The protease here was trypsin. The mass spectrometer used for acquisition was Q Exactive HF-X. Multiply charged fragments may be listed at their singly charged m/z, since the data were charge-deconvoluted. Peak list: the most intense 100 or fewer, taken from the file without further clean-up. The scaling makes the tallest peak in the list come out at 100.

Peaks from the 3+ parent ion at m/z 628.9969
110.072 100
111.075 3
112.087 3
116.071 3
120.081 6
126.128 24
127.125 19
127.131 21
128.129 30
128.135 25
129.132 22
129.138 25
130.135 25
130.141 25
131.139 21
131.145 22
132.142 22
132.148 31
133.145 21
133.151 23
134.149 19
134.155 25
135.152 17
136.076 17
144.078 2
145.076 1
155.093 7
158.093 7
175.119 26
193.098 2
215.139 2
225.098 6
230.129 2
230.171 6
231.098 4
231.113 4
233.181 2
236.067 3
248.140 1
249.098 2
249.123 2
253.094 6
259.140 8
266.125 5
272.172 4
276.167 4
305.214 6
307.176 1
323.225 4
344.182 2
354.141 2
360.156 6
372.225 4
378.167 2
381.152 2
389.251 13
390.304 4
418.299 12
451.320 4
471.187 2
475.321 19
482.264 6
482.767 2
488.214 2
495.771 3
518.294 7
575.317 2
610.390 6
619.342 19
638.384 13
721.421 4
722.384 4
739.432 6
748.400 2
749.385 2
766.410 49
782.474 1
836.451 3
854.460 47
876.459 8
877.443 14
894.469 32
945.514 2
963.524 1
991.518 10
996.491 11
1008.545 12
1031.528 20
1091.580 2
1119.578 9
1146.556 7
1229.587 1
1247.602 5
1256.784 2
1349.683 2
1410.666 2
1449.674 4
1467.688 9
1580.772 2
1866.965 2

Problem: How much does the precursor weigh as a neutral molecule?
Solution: 1883.969 Da, the result of (m/z minus 1.00728) times 3.

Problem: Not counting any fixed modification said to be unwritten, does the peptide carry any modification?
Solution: Yes, specifically a TMTpro tag on the N-terminus.

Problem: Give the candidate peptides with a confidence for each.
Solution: [TMTpro]-LGYTDHQFTELTR (99%)

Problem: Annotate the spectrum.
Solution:
imm. H 110.072
y6 766.410
b5 854.460
y7 894.469
reporter 132.148
reporter 128.129
y1 175.119
reporter 134.155
reporter 130.141
reporter 128.135
reporter 130.135
reporter 129.138
reporter 126.128
reporter 133.151
reporter 131.145
reporter 129.132
reporter 132.142
reporter 133.145
reporter 127.131
reporter 131.139
y8 1031.528
reporter 134.149
reporter 127.125
b2 475.321
y5 619.342
reporter 135.152
imm. Y 136.076
y7-17 877.443
y3 389.251
b3 638.384
b1 418.299
b6 991.518
y12 1467.688
b7 1119.578
y2-17 259.140
y7-18 876.459
y4 518.294
y1-17 158.093
y9 1146.556
internal FTE-18 360.156
intact tag 305.214
internal DH 253.094
imm. F 120.081
internal DH-28 225.098
b4 739.432
a3 610.390
internal HQ 266.125
y10 1247.602
y2 276.167
b4-18 721.421
internal FT-18 231.113
y12-18 1449.674
a1 390.304
internal TE 231.098
y3-17 372.225
imm. H M+1 111.075
imm. R-17 112.087
b5-18 836.451
internal TEL 344.182
b9-18 1349.683
internal LT 215.139
y6-18 748.400
internal TDH 354.141
internal FTE 378.167
internal DHQ 381.152
y11 1410.666
a7 1091.580
internal FT 249.123
y6-17 749.385
a6 963.524
y10-18 1229.587

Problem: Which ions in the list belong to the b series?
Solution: b1, b2, b3, b4, b5, b6 and b7.